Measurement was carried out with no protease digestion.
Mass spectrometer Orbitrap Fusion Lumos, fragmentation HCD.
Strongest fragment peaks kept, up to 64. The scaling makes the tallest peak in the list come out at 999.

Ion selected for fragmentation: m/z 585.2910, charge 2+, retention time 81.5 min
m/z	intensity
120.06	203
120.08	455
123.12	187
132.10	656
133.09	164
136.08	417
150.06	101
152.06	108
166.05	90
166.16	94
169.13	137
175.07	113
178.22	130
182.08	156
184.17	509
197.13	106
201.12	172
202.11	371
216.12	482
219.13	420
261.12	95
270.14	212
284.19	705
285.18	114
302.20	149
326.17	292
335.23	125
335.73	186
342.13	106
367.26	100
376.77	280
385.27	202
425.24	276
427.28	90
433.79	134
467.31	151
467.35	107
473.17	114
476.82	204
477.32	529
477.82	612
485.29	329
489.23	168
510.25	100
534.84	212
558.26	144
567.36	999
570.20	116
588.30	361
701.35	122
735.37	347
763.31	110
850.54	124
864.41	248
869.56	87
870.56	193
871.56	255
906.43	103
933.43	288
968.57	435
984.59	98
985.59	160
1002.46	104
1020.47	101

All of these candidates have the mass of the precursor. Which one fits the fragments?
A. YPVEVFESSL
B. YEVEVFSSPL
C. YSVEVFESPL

YPVEVFESSL, option A.

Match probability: 99%
Labelled peaks:
- 132.10: y1
- 219.13: y2
- 261.12: b2
- 489.23: b4
- 588.30: b5
- 735.37: b6
- 864.41: b7
- 201.12: y2-H2O
- 933.43: b8-H2O
- 1020.47: b9-H2O
- 326.17: internal-PVE
- 425.24: internal-PVEV
- 701.35: internal-PVEVFE
- 120.08: imm(F)
- 136.08: imm(Y)